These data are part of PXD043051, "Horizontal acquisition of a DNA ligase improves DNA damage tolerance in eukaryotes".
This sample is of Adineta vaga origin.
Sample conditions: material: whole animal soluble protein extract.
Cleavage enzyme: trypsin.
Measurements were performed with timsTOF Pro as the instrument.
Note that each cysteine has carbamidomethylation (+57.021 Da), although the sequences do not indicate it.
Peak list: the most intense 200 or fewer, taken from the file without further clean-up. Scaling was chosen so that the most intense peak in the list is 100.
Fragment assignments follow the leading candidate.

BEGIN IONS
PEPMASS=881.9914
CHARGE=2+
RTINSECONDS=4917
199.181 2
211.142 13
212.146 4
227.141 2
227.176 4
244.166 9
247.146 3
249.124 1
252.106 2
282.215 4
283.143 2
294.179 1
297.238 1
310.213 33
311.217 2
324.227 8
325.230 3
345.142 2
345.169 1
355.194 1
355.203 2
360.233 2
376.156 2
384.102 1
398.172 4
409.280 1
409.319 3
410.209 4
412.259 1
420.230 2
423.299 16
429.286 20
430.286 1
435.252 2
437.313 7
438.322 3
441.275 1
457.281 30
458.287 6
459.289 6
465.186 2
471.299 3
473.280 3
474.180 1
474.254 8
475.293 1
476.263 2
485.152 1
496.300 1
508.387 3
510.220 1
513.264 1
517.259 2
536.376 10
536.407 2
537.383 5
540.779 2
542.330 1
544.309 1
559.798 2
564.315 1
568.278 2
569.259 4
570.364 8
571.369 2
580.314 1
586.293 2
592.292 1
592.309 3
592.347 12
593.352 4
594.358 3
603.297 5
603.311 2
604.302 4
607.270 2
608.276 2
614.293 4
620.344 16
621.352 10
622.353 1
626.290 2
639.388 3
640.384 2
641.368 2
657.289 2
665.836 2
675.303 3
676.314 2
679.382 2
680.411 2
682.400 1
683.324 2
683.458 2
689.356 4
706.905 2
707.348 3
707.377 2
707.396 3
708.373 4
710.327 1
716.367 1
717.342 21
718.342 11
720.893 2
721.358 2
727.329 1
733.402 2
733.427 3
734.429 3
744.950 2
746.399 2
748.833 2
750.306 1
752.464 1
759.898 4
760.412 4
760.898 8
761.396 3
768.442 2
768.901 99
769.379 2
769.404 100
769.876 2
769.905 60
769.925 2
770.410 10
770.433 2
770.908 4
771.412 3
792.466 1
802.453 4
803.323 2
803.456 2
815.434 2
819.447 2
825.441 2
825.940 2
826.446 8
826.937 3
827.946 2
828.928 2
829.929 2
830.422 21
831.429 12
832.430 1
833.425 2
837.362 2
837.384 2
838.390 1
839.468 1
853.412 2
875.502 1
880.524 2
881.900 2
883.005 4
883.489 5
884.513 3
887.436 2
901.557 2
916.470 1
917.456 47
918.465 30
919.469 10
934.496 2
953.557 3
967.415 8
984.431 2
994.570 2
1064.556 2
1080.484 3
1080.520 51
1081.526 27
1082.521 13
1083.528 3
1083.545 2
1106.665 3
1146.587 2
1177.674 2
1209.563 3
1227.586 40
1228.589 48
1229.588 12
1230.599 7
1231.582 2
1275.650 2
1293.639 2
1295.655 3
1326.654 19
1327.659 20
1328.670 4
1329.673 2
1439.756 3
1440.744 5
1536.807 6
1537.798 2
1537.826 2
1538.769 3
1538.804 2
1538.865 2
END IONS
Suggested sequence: unassigned